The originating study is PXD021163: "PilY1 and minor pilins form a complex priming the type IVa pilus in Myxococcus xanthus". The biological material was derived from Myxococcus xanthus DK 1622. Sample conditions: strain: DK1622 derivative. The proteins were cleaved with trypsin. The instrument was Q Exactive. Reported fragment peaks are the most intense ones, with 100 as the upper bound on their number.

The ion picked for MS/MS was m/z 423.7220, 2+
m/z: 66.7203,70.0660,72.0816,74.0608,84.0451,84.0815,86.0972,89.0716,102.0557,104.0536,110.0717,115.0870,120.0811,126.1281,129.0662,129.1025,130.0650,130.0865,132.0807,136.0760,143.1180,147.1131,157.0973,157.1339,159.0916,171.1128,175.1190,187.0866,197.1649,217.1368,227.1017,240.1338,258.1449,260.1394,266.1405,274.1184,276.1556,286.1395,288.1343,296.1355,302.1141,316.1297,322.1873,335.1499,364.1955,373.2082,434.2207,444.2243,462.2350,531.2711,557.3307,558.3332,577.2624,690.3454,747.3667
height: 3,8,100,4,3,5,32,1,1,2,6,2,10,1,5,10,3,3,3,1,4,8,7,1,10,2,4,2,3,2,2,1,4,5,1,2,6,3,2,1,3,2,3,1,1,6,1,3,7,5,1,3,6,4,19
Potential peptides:
- VGLDWEK	0.99
Mass error: +1.3 ppm; Intensity explained: 72%; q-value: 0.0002; Taxon: Myxococcus xanthus; Measured neutral mass: 845.429 Da
Ion assignments: 147.1131 = y1+, 276.1556 = y2+, 462.2350 = y3+, 577.2624 = y4+, 690.3454 = y5+, 747.3667 = y6+, 157.0973 = b2+, 130.0865 = y1-NH3+, 258.1449 = y2-H2O+, 444.2243 = y3-H2O+, 129.1025 = a2+, 143.1180 = internal-GL-CO, 171.1128 = internal-GL, 274.1184 = internal-DW-CO, 286.1395 = internal-GLD, 288.1343 = internal-WE-CO, 302.1141 = internal-DW, 316.1297 = internal-WE, 72.0816 = Imm-V, 84.0451 = Imm-E-H2O, 84.0815 = Imm-K-NH3, 86.0972 = Imm-L/I, 102.0557 = Imm-E, 159.0916 = Imm-W